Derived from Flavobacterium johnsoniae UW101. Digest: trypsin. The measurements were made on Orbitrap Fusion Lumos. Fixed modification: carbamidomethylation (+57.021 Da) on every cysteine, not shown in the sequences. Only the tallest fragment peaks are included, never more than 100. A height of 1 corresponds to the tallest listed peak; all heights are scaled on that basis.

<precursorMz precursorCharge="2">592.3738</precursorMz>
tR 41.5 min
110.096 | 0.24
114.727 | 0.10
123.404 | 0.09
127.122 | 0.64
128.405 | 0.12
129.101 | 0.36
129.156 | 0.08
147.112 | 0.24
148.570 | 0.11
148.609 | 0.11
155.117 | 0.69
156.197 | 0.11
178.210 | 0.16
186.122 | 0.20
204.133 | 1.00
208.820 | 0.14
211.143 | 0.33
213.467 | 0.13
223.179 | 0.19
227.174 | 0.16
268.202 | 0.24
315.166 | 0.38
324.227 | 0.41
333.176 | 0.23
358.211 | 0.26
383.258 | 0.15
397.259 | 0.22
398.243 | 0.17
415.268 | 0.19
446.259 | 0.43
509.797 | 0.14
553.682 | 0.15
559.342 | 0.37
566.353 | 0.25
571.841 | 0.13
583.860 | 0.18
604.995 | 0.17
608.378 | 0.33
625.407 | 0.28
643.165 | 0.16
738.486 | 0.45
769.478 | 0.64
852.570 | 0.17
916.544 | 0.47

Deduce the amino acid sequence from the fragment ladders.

Taking the precursor at m/z 592.3738 with its charge of 2+, we get a neutral mass of 1182.733 Da.

y series, reading in from the C-terminus, initial value water plus a proton (19.018):
y1 147.112: +128.094 = K
y2 204.133: +57.021 = G
y3 333.176: +129.043 = E
y4 446.259: +113.083 = L/I
y5 559.342: +113.083 = L/I
y7 769.478: +210.136 = a gap, perhaps L/I + P
y8 916.544: +147.066 = F
Final y -> MH+: 267.20 = residues not identified by this step

b series, read from the N-terminus, starting from a proton (1.007):
b1 155.117: +154.110 = K with the terminal +26.02
b2 268.202: +113.085 = L/I
b3 415.268: +147.066 = F
b5 625.407: +210.139 = a gap, perhaps L/I + P
b6 738.486: +113.079 = L/I

Sequence with mass gaps: (+26.02)-KLF{210.139}LLEGK. L is written for L/I.

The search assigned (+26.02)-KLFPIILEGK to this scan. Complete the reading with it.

Gap 210.139 -> PI (210.137)
Whole peptide: calculated 1182.738 Da, measured 1182.733.

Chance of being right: 90%
Peak labels:
147.112: y1
204.133: y2
333.176: y3
446.259: y4
559.342: y5
769.478: y7
916.544: y8
155.117: b1
268.202: b2
415.268: b3
625.407: b5
738.486: b6
129.101: y1-H2O
186.122: y2-H2O
315.166: y3-H2O
397.259: b3-H2O
398.243: b3-NH3
608.378: b5-NH3
127.122: a1
583.860: parent-NH3++
211.143: internal PI
227.174: internal II
324.227: internal PII
358.211: internal LFP
566.353: internal PIILE